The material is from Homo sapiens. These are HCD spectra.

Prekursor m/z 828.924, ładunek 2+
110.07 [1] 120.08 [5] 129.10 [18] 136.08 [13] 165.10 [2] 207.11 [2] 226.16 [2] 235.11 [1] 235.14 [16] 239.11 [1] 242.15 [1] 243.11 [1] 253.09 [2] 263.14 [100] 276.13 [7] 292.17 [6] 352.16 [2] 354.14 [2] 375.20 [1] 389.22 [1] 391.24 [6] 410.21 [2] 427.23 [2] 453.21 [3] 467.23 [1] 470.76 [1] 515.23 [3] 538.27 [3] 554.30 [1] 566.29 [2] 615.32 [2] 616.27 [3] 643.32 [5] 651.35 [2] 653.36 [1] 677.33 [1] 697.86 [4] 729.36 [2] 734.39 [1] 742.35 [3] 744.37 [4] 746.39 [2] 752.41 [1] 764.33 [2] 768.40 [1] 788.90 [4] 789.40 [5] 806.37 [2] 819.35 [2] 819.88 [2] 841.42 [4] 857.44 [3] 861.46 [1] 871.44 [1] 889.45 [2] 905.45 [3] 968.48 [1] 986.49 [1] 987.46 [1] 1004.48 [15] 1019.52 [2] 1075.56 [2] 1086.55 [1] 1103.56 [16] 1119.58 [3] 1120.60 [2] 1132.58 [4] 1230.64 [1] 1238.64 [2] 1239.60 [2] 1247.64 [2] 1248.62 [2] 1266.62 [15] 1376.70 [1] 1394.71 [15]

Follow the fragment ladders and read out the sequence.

A neutral mass of 1655.833 Da follows from the precursor at m/z 828.924 with charge 2+.

Here is the y series, read from the C-terminus and starting from water plus a proton (19.018):
y? 391.24: +372.22 = a gap (residues unknown)
y? 554.30: +163.06 = Y
y? 653.36: +99.06 = V
y? 768.40: +115.04 = D
y? 905.45: +137.05 = H
y? 1119.58: +214.13 = a gap consistent with L/I + T
y? 1247.64: +128.06 = Q
Whole peptide (MH+) minus the last y ion: 409.20 = a gap (residues unknown)

b ladder, starting at 1.007 for a proton, read from the N-terminus:
b2 263.14: +262.13 = a gap consistent with V + Y
b3 410.21: +147.07 = F
b4 538.27: +128.06 = Q
b5 651.35: +113.08 = L/I
b6 752.41: +101.06 = T
b7 889.45: +137.04 = H
b8 1004.48: +115.03 = D
b9 1103.56: +99.08 = V
b10 1266.62: +163.06 = Y
b11 1394.71: +128.09 = K
Whole peptide (MH+, less water) minus the last b ion: 244.12 = a gap consistent with F + P, or L/I + M

Sequence with mass gaps: [262.13 Da]FQLTHDVYK[244.12 Da]. L = Leu or Ile.

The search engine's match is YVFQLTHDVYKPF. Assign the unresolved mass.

Gap 262.13 -> YV (262.132)
Gap 244.12 -> PF (244.121)
The peptide's calculated mass is 1655.835 Da.

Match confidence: firm
What each peak is: 110.07: imm H; 120.08: imm F; 136.08: imm Y; 226.16: internal KP; 235.14: a2; 239.11: internal TH; 242.15: internal QL; 253.09: internal HD; 263.14: b2; 276.13: internal FQ; 292.17: internal YK; 352.16: internal HDV; 354.14: internal THD; 375.20: internal VFQ; 389.22: internal FQL; 391.24: y3; 410.21: b3; 453.21: internal THDV; 467.23: internal LTHD; 515.23: internal HDVY; 538.27: b4; 554.30: y4; 615.32: y10-18^2; 651.35: b5; 653.36: y5; 697.86: b11^2; 734.39: b6-18; 746.39: b12^2; 752.41: b6; 768.40: y6; 861.46: a7; 871.44: b7-18; 889.45: b7; 905.45: y7; 987.46: b8-17; 1004.48: b8; 1075.56: a9; 1103.56: b9; 1119.58: y9; 1247.64: y10; 1248.62: b10-18; 1266.62: b10; 1376.70: b11-18; 1394.71: b11